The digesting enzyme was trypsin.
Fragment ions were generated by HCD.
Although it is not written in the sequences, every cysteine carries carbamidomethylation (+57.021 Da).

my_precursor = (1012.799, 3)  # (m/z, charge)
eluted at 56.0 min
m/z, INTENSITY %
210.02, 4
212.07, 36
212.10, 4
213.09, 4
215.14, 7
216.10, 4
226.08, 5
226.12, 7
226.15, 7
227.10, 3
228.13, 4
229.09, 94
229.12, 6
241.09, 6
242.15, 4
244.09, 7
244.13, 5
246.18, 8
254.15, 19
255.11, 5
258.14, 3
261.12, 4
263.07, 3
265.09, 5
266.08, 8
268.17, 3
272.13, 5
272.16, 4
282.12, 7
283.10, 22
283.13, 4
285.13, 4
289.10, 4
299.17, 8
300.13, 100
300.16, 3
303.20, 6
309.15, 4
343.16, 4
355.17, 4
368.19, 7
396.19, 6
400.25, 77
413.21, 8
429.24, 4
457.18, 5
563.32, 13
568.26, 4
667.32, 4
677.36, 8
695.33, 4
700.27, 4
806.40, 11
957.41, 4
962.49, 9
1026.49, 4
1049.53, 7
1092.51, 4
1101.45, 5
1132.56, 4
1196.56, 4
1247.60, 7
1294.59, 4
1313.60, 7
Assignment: NNAIVCNIGHFDNEIDM[Oxidation]SGLENYPGVK
Probability: 90%
Elemental formula: C129H198N36O45S2 | Theoretical neutral mass: 3035.3753 Da | Intensity explained: 72% | Bond coverage: 9 of 26 | Order not shown by the fragments: V5-L20, V26-K27
Fragment annotation: 300.13 = b3 | 229.09 = b2 | 400.25 = y4 | 212.07 = b2-NH3 | 283.10 = b3-NH3 | 254.15 = int. PGV | 563.32 = y5 | 806.40 = y7 | 413.21 = b4 | 246.18 = y2 | 677.36 = y6 | 299.17 = int. NAI | 244.09 = int. NE | 282.12 = b3-H2O | 229.12 = int. ID | 303.20 = y3 | 396.19 = b4-NH3 | 226.08 = int. NE-H2O | 272.13 = a3 | 457.18 = int. GHFD | 228.13 = int. NI | 261.12 = int. YP | 216.10 = int. NE-CO | 285.13 = int. HF | 263.07 = int. DM[Oxidation] | 300.16 = int. GLE | 258.14 = int. SGL